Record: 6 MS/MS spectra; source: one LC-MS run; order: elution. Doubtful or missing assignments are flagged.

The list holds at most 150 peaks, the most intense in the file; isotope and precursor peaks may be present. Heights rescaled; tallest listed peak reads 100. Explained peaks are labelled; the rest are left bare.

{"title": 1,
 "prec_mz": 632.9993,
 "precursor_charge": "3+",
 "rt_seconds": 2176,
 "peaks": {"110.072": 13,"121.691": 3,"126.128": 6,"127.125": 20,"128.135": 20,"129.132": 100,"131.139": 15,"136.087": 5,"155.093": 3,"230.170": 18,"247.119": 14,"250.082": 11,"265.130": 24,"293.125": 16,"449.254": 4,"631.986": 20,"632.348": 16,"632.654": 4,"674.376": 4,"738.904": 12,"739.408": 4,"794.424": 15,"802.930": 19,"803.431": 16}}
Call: no confident match
Measured neutral mass: 1895.976 Da

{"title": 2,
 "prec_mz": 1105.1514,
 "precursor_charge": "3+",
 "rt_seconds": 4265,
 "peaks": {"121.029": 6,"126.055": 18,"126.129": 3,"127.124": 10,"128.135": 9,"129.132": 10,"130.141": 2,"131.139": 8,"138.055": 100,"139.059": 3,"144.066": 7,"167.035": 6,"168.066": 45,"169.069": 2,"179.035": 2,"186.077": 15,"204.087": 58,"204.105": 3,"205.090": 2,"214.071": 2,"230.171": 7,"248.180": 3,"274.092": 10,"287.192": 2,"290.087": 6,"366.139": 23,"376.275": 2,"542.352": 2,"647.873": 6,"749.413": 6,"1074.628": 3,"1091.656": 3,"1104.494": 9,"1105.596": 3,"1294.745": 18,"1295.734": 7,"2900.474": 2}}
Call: none found
Measured neutral mass: 3312.432 Da

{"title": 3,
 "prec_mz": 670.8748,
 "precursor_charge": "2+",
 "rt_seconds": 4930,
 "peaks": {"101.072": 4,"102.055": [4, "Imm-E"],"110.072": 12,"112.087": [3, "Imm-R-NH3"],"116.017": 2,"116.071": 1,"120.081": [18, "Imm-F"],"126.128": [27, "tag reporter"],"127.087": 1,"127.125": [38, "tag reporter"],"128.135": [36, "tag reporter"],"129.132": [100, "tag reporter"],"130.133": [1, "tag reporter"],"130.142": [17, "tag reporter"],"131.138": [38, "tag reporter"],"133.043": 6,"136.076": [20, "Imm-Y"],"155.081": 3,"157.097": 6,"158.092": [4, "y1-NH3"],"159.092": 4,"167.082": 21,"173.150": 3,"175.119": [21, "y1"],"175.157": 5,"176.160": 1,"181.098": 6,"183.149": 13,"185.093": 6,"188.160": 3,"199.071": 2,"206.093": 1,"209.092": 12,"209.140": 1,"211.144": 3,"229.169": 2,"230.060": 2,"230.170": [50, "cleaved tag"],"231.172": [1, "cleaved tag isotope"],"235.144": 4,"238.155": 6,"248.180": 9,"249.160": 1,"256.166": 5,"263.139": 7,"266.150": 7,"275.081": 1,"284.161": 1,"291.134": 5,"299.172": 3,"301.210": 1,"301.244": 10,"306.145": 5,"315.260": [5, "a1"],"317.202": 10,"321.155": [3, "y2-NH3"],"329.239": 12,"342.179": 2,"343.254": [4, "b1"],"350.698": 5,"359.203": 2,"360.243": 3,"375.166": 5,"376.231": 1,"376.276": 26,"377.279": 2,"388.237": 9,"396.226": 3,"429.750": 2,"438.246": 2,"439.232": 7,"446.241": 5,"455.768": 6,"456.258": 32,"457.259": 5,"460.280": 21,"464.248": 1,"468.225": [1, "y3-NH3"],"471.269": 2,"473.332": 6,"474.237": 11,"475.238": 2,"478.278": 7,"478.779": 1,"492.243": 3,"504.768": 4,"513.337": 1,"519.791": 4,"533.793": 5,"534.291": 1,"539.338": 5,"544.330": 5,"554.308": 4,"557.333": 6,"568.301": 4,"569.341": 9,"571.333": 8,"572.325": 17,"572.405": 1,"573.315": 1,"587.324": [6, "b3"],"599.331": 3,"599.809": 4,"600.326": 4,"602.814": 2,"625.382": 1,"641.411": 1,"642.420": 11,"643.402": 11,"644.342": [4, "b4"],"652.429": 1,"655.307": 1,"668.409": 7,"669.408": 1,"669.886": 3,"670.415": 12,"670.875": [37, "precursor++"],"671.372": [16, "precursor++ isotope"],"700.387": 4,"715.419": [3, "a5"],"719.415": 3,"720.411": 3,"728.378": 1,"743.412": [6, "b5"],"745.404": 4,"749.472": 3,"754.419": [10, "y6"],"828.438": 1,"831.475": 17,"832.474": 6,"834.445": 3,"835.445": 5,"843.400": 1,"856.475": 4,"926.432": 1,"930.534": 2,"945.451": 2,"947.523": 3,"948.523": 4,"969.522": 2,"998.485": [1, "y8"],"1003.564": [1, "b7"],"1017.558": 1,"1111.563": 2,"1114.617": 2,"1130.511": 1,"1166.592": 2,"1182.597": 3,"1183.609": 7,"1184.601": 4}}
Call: (tmt)-IEDGVLFYR
Probability: 60%
Measured neutral mass: 1339.735 Da

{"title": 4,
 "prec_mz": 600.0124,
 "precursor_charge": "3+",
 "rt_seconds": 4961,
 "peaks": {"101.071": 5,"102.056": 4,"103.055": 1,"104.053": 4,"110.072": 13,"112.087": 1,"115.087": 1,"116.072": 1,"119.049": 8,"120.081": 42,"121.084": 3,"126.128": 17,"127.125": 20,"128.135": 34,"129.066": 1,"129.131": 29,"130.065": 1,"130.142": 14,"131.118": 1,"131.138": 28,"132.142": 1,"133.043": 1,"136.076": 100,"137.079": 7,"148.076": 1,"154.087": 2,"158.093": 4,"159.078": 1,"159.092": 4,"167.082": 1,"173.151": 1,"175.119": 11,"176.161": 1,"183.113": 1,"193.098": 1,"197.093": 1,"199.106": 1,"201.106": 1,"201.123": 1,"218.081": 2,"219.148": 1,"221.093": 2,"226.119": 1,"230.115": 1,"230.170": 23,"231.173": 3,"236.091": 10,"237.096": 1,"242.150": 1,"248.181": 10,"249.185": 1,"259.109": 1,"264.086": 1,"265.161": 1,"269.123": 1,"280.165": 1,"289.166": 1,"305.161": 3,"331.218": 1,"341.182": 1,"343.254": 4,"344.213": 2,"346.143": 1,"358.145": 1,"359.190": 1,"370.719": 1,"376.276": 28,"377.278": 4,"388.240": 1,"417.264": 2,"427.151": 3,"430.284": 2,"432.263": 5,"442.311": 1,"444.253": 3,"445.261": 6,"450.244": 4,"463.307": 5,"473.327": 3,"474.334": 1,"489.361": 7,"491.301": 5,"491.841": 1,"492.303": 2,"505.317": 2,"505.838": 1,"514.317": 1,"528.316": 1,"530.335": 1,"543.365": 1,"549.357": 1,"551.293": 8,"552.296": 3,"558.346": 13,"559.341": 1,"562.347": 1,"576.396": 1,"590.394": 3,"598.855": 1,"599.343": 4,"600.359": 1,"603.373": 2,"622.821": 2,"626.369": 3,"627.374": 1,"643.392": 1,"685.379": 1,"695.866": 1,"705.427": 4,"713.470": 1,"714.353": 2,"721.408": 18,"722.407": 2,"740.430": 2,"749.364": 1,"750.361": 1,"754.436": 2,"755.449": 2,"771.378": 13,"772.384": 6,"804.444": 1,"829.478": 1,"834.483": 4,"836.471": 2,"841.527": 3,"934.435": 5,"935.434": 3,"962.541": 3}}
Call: no reliable match
Measured neutral mass: 1797.015 Da

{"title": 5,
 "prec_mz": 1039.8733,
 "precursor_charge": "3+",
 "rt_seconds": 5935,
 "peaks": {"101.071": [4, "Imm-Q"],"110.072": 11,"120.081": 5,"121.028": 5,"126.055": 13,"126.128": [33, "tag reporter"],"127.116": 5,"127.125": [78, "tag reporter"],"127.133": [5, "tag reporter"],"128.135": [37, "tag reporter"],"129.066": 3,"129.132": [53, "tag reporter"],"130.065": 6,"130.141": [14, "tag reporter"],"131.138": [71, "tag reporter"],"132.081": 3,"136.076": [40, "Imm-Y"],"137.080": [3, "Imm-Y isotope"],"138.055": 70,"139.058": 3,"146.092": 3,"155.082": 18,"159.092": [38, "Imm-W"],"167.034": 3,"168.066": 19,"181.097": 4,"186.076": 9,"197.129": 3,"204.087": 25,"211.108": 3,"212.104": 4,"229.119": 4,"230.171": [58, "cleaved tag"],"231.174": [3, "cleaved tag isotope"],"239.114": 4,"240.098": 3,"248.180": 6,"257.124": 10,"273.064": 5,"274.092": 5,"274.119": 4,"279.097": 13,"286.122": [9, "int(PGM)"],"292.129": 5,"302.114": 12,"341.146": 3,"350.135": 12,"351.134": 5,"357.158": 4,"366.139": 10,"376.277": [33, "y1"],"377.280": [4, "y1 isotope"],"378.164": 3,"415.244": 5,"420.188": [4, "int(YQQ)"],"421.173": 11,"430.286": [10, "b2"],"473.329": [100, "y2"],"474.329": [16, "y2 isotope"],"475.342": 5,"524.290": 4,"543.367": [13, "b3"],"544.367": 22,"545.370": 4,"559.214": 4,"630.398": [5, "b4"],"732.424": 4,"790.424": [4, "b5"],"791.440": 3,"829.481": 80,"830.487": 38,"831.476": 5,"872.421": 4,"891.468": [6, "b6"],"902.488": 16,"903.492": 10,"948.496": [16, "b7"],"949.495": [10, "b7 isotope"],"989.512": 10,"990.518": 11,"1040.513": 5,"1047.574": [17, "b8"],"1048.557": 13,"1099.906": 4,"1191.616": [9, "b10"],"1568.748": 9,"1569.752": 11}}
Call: (tmt)-VTISC(cam)TGVGSSVYWYQQIPGMTPK(tmt)
Probability: 90%
Molecular formula: C135[13C]8H223N31[15N]2O40S2
Protein: Ig lambda variable (A0A291NH71)
Measured neutral mass: 3116.598 Da

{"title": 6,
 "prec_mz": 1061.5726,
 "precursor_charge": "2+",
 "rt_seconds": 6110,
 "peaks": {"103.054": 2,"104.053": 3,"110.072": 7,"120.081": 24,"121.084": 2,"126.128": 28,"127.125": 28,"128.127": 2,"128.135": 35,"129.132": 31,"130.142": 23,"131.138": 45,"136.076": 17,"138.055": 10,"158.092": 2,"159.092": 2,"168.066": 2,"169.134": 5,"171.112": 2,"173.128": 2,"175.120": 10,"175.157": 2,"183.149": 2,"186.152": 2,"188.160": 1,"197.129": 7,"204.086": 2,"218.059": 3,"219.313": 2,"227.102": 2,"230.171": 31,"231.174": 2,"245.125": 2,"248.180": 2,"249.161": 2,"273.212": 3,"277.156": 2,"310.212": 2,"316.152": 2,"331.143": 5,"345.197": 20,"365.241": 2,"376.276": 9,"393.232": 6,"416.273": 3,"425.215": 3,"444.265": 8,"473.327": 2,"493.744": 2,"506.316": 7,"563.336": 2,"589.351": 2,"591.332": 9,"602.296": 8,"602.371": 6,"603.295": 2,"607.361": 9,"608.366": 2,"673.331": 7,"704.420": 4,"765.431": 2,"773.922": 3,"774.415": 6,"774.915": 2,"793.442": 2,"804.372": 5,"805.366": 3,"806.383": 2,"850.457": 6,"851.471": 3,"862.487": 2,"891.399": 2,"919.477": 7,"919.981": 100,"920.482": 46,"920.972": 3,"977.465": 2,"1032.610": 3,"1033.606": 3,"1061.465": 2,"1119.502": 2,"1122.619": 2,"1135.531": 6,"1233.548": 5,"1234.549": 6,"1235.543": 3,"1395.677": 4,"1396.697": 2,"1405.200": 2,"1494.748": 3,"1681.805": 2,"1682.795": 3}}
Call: unknown
Measured neutral mass: 2121.131 Da

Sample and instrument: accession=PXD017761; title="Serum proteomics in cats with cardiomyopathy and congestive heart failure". Sample origin: Felis catus. The sample: material: serum. Enzyme: trypsin. MS used: Q Exactive.